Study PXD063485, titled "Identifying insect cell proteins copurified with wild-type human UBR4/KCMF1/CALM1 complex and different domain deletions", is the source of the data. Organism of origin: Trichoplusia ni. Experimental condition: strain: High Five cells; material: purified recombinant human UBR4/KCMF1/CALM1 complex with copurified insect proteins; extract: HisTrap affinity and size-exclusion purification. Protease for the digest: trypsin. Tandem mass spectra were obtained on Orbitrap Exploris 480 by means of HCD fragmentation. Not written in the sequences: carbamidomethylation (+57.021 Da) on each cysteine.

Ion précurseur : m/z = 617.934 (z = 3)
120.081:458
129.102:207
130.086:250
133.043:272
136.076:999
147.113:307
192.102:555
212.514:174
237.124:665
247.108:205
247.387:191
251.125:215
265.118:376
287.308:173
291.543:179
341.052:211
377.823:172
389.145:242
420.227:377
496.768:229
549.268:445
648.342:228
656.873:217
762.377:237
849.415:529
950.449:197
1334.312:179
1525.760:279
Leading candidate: YTFTDNCTSNVECIK
Reliability: firm, 99%
Mods: only the fixed ones; Cleavages seen: 8 of 14; Protein: E3 ubiquitin-protein ligase (LOC113494342, A0A7E5VJS4); Position in protein: 285-299
Identified fragments: 136.076 is Imm-Y, 237.124 is a2, 849.415 is y7, 120.081 is Imm-F, 549.268 is y4, 420.227 is y3, 265.118 is b2, 147.113 is y1, 133.043 is Imm-C(cam), 130.086 is y1-17, 762.377 is y6, 648.342 is y5, 129.102 is y1-18, 247.108 is b2-18, 950.449 is y8